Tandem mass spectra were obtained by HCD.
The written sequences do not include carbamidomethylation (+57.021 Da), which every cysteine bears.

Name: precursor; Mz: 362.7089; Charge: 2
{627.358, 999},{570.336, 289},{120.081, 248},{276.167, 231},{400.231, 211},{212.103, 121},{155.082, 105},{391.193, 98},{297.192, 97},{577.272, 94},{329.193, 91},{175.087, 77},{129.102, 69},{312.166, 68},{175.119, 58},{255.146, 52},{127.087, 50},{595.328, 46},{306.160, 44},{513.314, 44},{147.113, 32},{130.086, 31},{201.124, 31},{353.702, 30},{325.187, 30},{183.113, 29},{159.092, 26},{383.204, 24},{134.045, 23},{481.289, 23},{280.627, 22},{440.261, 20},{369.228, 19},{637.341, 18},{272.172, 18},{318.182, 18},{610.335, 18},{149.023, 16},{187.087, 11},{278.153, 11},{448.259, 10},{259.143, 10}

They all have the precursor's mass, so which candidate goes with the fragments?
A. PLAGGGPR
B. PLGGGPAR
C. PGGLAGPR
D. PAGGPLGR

PGGLAGPR, labeled C. Match counts for b and y ions: 4 for A, 4 for B, 10 for C and 2 for D.

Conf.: confident, 99%
Annotation: 127.087 is a2; 155.082 is b2; 175.119 is y1; 212.103 is b3; 255.146 is y2-NH3; 272.172 is y2; 297.192 is a4; 312.166 is y3-NH3; 325.187 is b4; 329.193 is y3; 353.702 is p-H2O 2+; 383.204 is y4-NH3; 400.231 is y4; 513.314 is y5; 570.336 is y6; 610.335 is y7-NH3; 627.358 is y7